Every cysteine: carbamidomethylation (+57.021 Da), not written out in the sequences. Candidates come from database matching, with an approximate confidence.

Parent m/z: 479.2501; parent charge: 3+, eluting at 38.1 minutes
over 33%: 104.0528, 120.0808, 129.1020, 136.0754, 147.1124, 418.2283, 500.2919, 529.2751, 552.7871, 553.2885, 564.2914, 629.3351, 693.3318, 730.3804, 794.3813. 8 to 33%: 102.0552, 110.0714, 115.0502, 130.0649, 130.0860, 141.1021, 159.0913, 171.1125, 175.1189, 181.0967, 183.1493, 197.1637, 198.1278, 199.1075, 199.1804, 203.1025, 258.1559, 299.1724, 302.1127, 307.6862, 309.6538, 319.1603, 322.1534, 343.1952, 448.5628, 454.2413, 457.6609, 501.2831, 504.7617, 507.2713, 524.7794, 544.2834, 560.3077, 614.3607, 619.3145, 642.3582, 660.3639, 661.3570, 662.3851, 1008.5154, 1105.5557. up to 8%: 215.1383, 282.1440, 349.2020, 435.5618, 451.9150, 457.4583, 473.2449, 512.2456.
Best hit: KVDWLTEK[GG]M[Oxidation]R
P(correct): 99%
Competing matches: none
Modified residues: a diglycine remnant of ubiquitin on K8 and oxidation on M9
Error: -0.3 ppm
Share of listed intensity explained: 35%
Bonds covered: 7 of 9
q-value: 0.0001
Order not fixed by the main ion series: K1-D3
Fragment assignments: 102.06 -> Imm-E, 104.05 -> Imm-M, 159.09 -> Imm-W, 175.12 -> y_1, 258.16 -> y_2-CH4SO, 322.15 -> y_2, 343.20 -> b_3, 473.24 -> precursor-H2O+++, 500.29 -> y_3-CH4SO, 501.28 -> a_4, 512.25 -> b_4-NH3, 529.28 -> b_4, 564.29 -> y_3, 614.36 -> a_5, 629.34 -> y_4-CH4SO, 642.36 -> b_5, 693.33 -> y_4, 730.38 -> y_5-CH4SO, 794.38 -> y_5

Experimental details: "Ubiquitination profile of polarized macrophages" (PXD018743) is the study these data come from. Derived from Mus musculus. The sample: material: macrophages; treatment: interleukin-4; extract: K-ε-GG ubiquitin remnant peptide enrichment. Proteins were proteolysed with trypsin. Tandem mass spectra were obtained on Q Exactive by means of HCD fragmentation.